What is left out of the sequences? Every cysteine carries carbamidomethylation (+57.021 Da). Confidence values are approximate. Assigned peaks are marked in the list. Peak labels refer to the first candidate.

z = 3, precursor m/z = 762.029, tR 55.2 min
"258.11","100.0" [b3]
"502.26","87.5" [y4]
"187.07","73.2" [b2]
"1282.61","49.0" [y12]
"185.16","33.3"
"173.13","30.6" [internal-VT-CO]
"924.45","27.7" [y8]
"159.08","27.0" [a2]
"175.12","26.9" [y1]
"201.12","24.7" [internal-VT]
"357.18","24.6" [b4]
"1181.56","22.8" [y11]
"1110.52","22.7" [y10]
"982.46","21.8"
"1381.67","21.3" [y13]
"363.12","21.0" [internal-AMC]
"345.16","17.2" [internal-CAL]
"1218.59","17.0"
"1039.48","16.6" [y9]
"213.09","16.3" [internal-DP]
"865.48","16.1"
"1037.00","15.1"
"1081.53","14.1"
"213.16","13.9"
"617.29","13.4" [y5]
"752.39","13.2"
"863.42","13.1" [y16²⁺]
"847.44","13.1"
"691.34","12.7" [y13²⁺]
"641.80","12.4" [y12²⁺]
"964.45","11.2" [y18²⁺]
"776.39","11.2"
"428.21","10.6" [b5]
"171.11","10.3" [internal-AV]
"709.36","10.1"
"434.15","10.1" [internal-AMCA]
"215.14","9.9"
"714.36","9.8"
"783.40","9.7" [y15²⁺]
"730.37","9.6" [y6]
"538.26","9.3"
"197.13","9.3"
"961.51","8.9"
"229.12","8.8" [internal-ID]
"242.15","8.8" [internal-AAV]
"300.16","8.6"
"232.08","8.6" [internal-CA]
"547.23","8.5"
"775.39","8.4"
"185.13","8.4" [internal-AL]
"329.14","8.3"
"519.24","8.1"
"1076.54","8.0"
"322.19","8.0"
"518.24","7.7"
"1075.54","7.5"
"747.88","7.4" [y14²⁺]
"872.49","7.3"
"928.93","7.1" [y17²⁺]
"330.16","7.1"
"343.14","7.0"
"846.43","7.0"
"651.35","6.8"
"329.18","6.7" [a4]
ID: DAAVAMCALVTAADGHIDPTER (prob. 99%)
Mods: only the fixed ones; Molecular formula: C94H154N28O34S2; Cleavages seen: 17 of 21; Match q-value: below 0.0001; Observed mass: 2283.065 Da; Residues the ladder does not order: D1-A2, G15-H16, P19-E21
Probable co-eluting peptide: VLGNGDIDVALHVSADAFSASAR (3+), giving b2 213.16, y7 709.36, y10 982.46, y11 1081.53, y12 1218.59

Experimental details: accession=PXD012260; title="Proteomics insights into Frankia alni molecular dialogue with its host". Derived from Frankia alni ACN14a. Sample conditions: strain: ACN14a. The digesting enzyme was trypsin. The mass spectrometer used for acquisition was Q Exactive.